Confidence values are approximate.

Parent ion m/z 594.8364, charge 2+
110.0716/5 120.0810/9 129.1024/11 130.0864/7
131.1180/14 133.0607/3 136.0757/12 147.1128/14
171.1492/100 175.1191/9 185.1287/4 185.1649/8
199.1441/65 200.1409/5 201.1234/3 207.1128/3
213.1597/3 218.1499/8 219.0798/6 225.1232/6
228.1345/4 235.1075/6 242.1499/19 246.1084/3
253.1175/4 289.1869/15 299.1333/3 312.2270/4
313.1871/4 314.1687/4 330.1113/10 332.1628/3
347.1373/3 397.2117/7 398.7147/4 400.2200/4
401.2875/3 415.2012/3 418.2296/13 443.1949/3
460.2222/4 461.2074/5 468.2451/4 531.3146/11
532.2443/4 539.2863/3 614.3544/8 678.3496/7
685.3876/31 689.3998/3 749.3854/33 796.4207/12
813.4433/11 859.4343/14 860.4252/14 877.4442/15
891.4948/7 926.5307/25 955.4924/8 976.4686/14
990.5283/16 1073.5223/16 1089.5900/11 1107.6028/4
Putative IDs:
1) VVLQAM(+15.99)IEAAK [50%]
2) VVLQAM(+15.99)LEAAK [50%]
Marked peaks (first sequence): 147.1128 y(1); 218.1499 y(2); 289.1869 y(3); 418.2296 y(4); 531.3146 y(5); 678.3496 y(6); 749.3854 y(7); 877.4442 y(8); 990.5283 y(9); 1089.5900 y(10); 199.1441 b(2); 312.2270 b(3); 129.1024 y(1)-H2O; 130.0864 y(1)-NH3; 200.1409 y(2)-H2O; 201.1234 y(2)-NH3; 400.2200 y(4)-H2O; 614.3544 y(6)-CH4SO; 685.3876 y(7)-CH4SO; 813.4433 y(8)-CH4SO; 859.4343 y(8)-H2O; 860.4252 y(8)-NH3; 926.5307 y(9)-CH4SO; 171.1492 a(2); 185.1649 internal-VL-CO; 213.1597 internal-VL; 219.0798 internal-AM(+15.99); 242.1499 internal-LQ; 313.1871 internal-LQA; 314.1687 internal-IEA; 332.1628 internal-AM(+15.99)I; 347.1373 internal-QAM(+15.99); 460.2222 internal-LQAM(+15.99); 461.2074 internal-AM(+15.99)IE

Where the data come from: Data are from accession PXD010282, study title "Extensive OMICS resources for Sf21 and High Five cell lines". The study's record names Spodoptera frugiperda and Trichoplusia ni. Recorded for this sample: strain: Sf21; material: cells; extract: tryptic peptides, high pH reversed-phase prefractionated; method: MaxQuant Andromeda peak list, HCD FTMS. Peptides were generated by digestion with trypsin. Peaks come from MaxQuant's processed lists, in which most multiply charged fragments are given as 1+.